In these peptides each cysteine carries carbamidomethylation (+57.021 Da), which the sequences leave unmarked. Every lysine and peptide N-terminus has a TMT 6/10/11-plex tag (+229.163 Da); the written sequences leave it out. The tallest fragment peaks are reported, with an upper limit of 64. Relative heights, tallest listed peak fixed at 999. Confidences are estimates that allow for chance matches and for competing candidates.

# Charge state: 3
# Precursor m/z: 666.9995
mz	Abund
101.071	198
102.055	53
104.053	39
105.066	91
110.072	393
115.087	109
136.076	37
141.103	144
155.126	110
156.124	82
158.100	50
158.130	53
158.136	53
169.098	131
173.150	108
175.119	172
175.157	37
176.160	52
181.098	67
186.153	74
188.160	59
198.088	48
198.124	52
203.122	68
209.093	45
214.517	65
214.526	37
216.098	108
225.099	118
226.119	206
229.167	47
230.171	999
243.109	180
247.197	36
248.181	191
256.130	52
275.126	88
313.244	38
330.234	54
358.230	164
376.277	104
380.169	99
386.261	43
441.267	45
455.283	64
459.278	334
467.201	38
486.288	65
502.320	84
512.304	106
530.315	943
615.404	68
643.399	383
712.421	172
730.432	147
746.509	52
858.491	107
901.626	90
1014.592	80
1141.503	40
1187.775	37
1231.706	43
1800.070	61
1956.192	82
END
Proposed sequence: QTAISQPASGNTFSHHS
Confidence: 0.99
Molecular formula: C82[13C]4H132N25[15N]O29
Monoisotopic mass: 1997.9758 Da
Mass error: +0.4 ppm
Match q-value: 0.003
Precursor neutral mass: 1997.977 Da
Termini: one end was not made by the enzyme
Annotation: immonium Q at 101.07; immonium H at 110.07; internal-PA-CO at 141.10; internal-PA at 169.10; internal-SQ-H2O at 198.09; internal-QP-CO at 198.12; internal-SQ at 216.10; y2-H2O+ at 225.10; internal-QP at 226.12; tag ion at 230.17; y2+ at 243.11; internal-PAS at 256.13; internal-HH at 275.13; a1+ at 330.23; b1+ at 358.23; y3+ at 380.17; b2-H2O+ at 441.27; b2+ at 459.28; y4+ at 467.20; a3+ at 502.32; b3-H2O+ at 512.30; b3+ at 530.32; a4+ at 615.40; b4+ at 643.40; b5-H2O+ at 712.42; b5+ at 730.43; b6+ at 858.49; y11+ at 1141.50

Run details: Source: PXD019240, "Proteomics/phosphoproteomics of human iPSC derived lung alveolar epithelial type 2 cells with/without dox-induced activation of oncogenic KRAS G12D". Organism(s): Homo sapiens. Sample conditions: strain: iPSC line with NKX2-1 GFP and SFTPC tdTomato reporters; material: iPSC-derived alveolar epithelial type 2 cells; genotype: doxycycline-inducible KRAS G12D in AAVS1; extract: whole proteome; tmt mix: doxycycline vs vehicle. The proteins were cleaved with trypsin. What were the spectra measured on? Q Exactive HF-X. Fragment m/z values are singly charged equivalents where a charge could be assigned, and as recorded otherwise.